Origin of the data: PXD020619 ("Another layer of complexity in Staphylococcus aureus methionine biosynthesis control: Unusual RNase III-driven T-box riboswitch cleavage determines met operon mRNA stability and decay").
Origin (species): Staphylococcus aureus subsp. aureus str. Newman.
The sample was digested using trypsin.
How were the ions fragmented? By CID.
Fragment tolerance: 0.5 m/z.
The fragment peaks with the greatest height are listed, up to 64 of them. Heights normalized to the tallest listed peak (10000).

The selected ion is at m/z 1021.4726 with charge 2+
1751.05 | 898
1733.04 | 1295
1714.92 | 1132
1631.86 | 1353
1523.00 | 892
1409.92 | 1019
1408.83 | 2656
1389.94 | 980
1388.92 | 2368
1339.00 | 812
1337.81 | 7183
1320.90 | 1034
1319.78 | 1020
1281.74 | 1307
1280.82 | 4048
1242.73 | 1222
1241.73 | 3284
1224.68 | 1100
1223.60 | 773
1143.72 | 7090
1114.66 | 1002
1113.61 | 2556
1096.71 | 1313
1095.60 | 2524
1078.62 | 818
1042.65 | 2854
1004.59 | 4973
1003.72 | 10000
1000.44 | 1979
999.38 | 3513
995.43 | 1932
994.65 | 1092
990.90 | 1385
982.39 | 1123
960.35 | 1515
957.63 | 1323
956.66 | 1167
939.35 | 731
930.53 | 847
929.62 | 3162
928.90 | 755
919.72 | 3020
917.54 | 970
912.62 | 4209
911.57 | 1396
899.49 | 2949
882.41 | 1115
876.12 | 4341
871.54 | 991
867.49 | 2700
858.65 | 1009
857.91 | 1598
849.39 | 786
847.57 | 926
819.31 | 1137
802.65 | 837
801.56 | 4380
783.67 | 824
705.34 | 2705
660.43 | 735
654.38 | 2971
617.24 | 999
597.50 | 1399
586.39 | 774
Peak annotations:
- 597.50: y5
- 654.38: y6
- 801.56: y7
- 929.62: y8
- 1042.65: y9
- 1143.72: y10
- 1280.82: y11
- 1337.81: y12
- 1408.83: y13
- 1523.00: y14
- 819.31: y15 2+
- 847.57: y16 2+
- 1751.05: y17
- 876.12: y17 2+
- 919.72: y18 2+
- 705.34: b7
- 899.49: b9
- 1113.61: b11
- 1241.73: b12
- 1631.86: b16
- 911.57: y8-H2O
- 1319.78: y12-H2O
- 660.43: y12-H2O 2+
- 882.41: b9-NH3
- 1095.60: b11-H2O
- 1223.60: b12-H2O
- 1224.68: b12-NH3
- 1714.92: b17-H2O
- 871.54: a9
- 802.65: y7 iso1
- 930.53: y8 iso1
- 1096.71: b11-H2O iso1
- 1114.66: b11 iso1
- 1242.73: b12 iso1
- 1281.74: y11 iso1
- 1339.00: y12 iso1
- 1409.92: y13 iso1
Candidates:
  [+57.0215]-FSGGNNAGHTIQFGGETYK | 80%
Measured neutral mass: 2040.931 Da